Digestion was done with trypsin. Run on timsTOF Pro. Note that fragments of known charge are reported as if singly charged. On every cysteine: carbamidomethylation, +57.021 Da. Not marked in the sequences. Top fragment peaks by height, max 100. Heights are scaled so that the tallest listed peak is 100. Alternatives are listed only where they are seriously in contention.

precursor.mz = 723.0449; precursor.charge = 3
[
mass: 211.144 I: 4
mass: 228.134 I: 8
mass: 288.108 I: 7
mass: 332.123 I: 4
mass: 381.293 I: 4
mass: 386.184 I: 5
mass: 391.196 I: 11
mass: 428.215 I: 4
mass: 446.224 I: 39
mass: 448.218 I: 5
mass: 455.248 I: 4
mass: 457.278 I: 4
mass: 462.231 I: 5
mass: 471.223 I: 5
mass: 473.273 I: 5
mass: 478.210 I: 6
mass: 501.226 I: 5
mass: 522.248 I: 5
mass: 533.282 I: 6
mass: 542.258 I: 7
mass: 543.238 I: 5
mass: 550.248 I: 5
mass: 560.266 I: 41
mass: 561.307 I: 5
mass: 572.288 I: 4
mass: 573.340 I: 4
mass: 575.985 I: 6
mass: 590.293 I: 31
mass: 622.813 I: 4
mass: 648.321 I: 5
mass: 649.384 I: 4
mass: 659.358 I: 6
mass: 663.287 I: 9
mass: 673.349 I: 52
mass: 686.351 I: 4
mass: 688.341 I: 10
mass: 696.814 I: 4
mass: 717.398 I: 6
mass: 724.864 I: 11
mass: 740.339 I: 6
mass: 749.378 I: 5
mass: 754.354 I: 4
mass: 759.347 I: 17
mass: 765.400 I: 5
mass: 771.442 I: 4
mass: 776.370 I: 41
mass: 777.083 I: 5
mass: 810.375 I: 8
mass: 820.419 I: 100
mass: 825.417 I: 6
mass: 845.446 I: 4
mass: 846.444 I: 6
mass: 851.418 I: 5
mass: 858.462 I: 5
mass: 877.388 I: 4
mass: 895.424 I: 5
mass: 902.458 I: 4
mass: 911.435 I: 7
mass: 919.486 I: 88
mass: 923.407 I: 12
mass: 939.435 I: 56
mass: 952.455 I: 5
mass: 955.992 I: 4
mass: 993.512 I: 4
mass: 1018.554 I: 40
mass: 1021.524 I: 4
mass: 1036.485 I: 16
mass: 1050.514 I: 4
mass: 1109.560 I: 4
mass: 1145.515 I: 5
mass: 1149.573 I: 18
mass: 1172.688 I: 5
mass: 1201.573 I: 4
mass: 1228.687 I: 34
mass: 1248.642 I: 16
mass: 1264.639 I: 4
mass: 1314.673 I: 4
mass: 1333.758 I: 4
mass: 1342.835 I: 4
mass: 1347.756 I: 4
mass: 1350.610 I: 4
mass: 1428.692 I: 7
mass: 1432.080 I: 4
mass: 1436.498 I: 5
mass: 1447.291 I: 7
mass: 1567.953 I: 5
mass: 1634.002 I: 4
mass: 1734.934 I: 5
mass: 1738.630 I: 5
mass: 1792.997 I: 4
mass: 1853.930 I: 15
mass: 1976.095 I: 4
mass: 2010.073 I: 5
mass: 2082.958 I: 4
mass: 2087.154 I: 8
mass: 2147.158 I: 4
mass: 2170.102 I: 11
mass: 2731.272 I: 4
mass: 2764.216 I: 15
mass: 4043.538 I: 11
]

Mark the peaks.
446.224 [y4+], 560.266 [y5+ +N], 673.349 [y6+ +L], 820.419 [y7+ +F], 919.486 [y8+ +V], 1018.554 [y9+ +V], 1228.687 [y11+ +PI], 228.134 [b2+ +LN], 391.196 [b3+ +Y], 462.231 [b4+ +A], 590.293 [b5+ +Q], 776.370 [b6+ +W], 939.435 [b7+ +Y], 1036.485 [b8+ +P], 1149.573 [b9+ +I], 1248.642 [b10+ +V], 428.215 [y4-H2O+], 542.258 [y5-H2O+], 543.238 [y5-NH3+], 902.458 [y8-NH3+], 572.288 [b5-H2O+], 759.347 [b6-NH3+], 911.435 [a7+], 211.144 [int PI], 386.184 [int AQW], 473.273 [int YPIV], 478.210 [int QWY]

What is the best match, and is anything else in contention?
LNYAQWYPIVVFLNPDSK (near certain, 99%)

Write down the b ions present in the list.
b2, b3, b4, b5, b6, b7, b8, b9 and b10.

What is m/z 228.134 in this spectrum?
m/z 228.134 is labelled b2+, which refers to the first 2 residues (LN), charge 1+.

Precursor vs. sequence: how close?
From the calculated m/z, 723.0456, an error of -1.0 ppm follows.